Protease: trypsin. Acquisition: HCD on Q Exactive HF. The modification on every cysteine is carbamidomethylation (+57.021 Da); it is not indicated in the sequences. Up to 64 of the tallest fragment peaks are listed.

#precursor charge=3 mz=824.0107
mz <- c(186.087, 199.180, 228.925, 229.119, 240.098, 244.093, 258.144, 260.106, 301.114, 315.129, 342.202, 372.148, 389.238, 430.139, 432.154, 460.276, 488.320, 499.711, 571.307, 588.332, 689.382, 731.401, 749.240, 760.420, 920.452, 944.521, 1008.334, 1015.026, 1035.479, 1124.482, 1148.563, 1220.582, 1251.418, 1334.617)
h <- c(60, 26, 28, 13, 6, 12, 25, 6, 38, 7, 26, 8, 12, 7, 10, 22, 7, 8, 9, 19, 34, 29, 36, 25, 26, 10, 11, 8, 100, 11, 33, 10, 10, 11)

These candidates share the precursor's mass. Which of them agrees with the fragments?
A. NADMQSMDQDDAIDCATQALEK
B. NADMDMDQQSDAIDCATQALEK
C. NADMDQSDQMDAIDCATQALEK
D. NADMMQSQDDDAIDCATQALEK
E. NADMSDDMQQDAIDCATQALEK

Answer: E

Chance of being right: 99%
Fragment ions:
186.087,b2
229.119,internal ID
244.093,internal QD
258.144,y2-H2O
260.106,internal MQ
301.114,b3
315.129,internal QDA
372.148,internal QQD
389.238,y3
432.154,b4
460.276,y4
571.307,y5-NH3
588.332,y5
689.382,y6
749.240,b7
760.420,y7
920.452,y8
1008.334,b9
1035.479,y9
1148.563,y10
1251.418,b11
1334.617,y12